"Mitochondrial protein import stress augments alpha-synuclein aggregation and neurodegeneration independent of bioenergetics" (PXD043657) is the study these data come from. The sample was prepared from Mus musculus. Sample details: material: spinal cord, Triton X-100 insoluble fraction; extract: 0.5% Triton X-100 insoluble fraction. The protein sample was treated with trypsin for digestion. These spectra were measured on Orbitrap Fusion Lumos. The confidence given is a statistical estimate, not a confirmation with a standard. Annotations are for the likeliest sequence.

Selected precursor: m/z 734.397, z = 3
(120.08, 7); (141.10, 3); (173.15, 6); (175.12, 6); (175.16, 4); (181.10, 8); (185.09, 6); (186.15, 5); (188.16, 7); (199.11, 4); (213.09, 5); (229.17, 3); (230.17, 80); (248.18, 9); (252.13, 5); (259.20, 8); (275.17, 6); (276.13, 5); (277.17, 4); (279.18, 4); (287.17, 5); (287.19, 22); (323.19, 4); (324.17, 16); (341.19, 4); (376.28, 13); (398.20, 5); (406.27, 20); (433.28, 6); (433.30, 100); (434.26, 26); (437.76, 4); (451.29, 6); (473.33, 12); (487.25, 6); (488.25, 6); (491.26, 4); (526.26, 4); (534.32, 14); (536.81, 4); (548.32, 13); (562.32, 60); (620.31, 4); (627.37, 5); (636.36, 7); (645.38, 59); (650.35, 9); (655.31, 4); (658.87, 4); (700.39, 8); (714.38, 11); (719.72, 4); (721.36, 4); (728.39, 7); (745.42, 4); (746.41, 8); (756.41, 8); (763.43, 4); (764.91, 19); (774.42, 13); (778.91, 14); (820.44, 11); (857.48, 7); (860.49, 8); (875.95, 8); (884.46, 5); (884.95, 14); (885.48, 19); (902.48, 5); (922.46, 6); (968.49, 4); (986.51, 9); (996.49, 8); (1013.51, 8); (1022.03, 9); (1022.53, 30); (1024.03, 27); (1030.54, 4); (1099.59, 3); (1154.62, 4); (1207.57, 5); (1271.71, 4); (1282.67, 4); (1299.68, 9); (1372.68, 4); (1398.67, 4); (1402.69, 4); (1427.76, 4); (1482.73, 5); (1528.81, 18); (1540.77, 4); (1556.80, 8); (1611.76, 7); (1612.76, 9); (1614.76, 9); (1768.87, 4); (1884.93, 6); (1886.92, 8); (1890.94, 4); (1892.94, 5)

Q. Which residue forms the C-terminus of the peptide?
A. Lysine (K).

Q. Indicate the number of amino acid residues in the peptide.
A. 16 residues in total.

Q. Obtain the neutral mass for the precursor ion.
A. 2200.169 Da, i.e. (m/z − 1.00728) × 3.

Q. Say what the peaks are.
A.
m/z 376.28: y1 +K[TMT6plex]
m/z 433.30: y2 +G
m/z 548.32: y3 +D
m/z 645.38: y4 +P
m/z 323.19: y4^2
m/z 774.42: y5 +E
m/z 902.48: y6 +Q
m/z 1030.54: y7 +Q
m/z 728.39: y11^2
m/z 820.44: y13^2 +PS
m/z 884.46: y14^2 +Q
m/z 287.19: b1 +[TMT6plex]-G
m/z 434.26: b2 +F
m/z 562.32: b3 +Q
m/z 746.41: b5 +PS
m/z 650.35: b10^2
m/z 1427.76: b11 +Q
m/z 714.38: b11^2
m/z 1556.80: b12 +E
m/z 778.91: b12^2
m/z 1768.87: b14 +PD
m/z 884.95: b14^2
m/z 627.37: y4-18
m/z 756.41: y5-18
m/z 1013.51: y7-17
m/z 885.48: b6-17
m/z 1154.62: b9-17
m/z 1282.67: b10-17
m/z 259.20: a1
m/z 406.27: a2
m/z 534.32: a3
m/z 1528.81: a12
m/z 181.10: int PT-18
m/z 185.09: int PS
m/z 199.11: int PT
m/z 213.09: int PD
m/z 276.13: int FQ
m/z 341.19: int PSR
m/z 398.20: int PTAQ
m/z 526.26: int PTAQQ
m/z 655.31: int PTAQQE
m/z 120.08: imm F
m/z 230.17: intact tag

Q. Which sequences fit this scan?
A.
1) [TMT6plex]-GFQPSRPTAQQEPDGK[TMT6plex] | 99%

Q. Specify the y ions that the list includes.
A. y1, y2, y3, y4, y5, y6, y7, y11, y13 and y14.

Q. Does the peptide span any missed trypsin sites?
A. No, none.

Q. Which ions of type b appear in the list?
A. b1, b2, b3, b5, b10, b11, b12 and b14.